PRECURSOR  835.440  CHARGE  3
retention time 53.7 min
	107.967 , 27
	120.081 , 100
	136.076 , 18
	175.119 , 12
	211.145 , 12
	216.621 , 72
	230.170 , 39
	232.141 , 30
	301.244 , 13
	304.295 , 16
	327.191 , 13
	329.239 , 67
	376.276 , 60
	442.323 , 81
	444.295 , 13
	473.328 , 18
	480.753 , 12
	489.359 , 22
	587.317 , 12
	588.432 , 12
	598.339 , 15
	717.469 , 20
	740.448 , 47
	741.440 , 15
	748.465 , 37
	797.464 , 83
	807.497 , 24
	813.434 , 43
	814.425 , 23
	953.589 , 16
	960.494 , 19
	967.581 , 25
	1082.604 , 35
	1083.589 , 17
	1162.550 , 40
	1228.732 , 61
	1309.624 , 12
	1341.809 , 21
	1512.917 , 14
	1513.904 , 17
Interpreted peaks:
175.12,y1+
232.14,y2+
444.30,y4+
740.45,y7+
797.46,y8+
967.58,y10+
1082.60,y11+
329.24,b1+
598.34,b4+
813.43,b6+
960.49,b7+
1162.55,b9+
1309.62,b10+
301.24,a1+
120.08,F immonium
230.17,cleaved tag
Interpretation: [TMT6plex]-VGPDSQFSDFLDGLGPAQLVGR (confident, 99%)
PTMs: a TMT 6/10/11-plex tag on the N-terminus; Chemical formula: C109[13C]4H175N28[15N]O35; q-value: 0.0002; Taxon: Rattus norvegicus

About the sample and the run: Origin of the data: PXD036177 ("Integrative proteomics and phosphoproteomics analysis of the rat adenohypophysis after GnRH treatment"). This sample is of Rattus norvegicus origin. Experimental condition: material: adenohypophysis; multiplexed conditions: negative control and GnRH (gonadorelin) treated. Proteins were subjected to digestion with trypsin. The measurements used Q Exactive HF as the mass spectrometer and HCD for fragmentation.